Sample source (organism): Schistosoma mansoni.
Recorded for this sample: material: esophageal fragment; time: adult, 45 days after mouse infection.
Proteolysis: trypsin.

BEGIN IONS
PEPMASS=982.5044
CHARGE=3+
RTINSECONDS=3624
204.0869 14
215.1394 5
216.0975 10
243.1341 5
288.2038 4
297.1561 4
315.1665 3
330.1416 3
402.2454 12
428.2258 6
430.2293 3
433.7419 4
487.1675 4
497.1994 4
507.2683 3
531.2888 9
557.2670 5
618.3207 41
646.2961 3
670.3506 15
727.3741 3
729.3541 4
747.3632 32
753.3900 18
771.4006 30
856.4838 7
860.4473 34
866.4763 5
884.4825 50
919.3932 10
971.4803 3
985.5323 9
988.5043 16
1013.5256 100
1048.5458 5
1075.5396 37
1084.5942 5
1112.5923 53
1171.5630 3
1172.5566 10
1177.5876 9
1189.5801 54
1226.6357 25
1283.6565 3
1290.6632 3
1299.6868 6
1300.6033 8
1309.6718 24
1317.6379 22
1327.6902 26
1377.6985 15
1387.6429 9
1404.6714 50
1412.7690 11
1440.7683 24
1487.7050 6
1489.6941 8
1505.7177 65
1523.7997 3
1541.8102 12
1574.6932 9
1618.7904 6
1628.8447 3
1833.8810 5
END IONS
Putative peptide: (+57.02)-RVDELTIEVNTLTSQNSQLESENLR [30%]; alternatively something unlisted [70%]
Peak identities: 215.1394 (internal LT), 216.0975 (internal NT), 243.1341 (internal EL), 288.2038 (y2), 297.1561 (internal VNT-18), 315.1665 (internal VNT), 330.1416 (internal SQN), 402.2454 (y3), 428.2258 (b3), 430.2293 (internal NTLT), 433.7419 (b7-18^2+), 507.2683 (b8^2+), 531.2888 (y4), 557.2670 (b4), 618.3207 (y5), 670.3506 (b5), 729.3541 (y6-18), 747.3632 (y6), 753.3900 (b6-18), 771.4006 (b6), 856.4838 (a7), 860.4473 (y7), 866.4763 (b7-18), 884.4825 (b7), 971.4803 (y8-17), 985.5323 (a8), 988.5043 (y8), 1013.5256 (b8), 1075.5396 (y9), 1084.5942 (a9), 1112.5923 (b9), 1171.5630 (y10-18), 1172.5566 (y10-17), 1189.5801 (y10), 1226.6357 (b10), 1299.6868 (a11), 1300.6033 (y11-17), 1309.6718 (b11-18), 1317.6379 (y11), 1327.6902 (b11), 1387.6429 (y12-17), 1404.6714 (y12), 1412.7690 (a12), 1440.7683 (b12), 1487.7050 (y13-18), 1505.7177 (y13), 1523.7997 (b13-18), 1541.8102 (b13), 1618.7904 (y14), 1628.8447 (b14), 1833.8810 (y16)